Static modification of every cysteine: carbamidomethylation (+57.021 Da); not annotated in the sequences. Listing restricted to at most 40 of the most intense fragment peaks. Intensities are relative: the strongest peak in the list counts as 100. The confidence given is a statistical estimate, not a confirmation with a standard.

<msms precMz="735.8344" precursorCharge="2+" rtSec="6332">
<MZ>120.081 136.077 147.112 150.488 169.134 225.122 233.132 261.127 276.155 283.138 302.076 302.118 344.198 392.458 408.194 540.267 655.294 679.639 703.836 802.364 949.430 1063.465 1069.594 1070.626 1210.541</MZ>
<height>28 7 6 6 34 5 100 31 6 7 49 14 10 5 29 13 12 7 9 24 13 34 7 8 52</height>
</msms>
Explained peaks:
m/z 147.112: y1 +K
m/z 276.155: y2 +E
m/z 540.267: y4 +TY
m/z 655.294: y5 +D
m/z 802.364: y6 +F
m/z 949.430: y7 +F
m/z 1063.465: y8 +N
m/z 1210.541: y9 +F
m/z 261.127: b2 +M[Oxidation]L
m/z 408.194: b3 +F
m/z 344.198: b3-CH4SO
m/z 233.132: a2
m/z 703.836: parent-CH4SO(2+)
m/z 120.081: imm. F
m/z 136.077: imm. Y
Call: M[Oxidation]LFNFFDTYEK
Estimated probability: 99%
Next best: none
Modified residues: oxidation on M1; Chemical formula: C70H95N13O20S; Monoisotopic mass: 1469.6537 Da; Explained intensity: 73%; Cleavages seen: 8 of 10; Taxon: Liquorilactobacillus hordei; Observed mass: 1469.654 Da; Stretches of unproven order: M1-L2, T8-Y9

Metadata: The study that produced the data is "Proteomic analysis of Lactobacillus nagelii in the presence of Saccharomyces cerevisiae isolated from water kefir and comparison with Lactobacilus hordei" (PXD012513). Recorded for this sample: organism: Liquorilactobacillus hordei; strain: TMW 1.1822; material: whole culture cells; treatment: none (single culture); time: 10 hour; medium: water kefir medium. Peptides were generated by digestion with trypsin. Acquired on Q Exactive HF with HCD.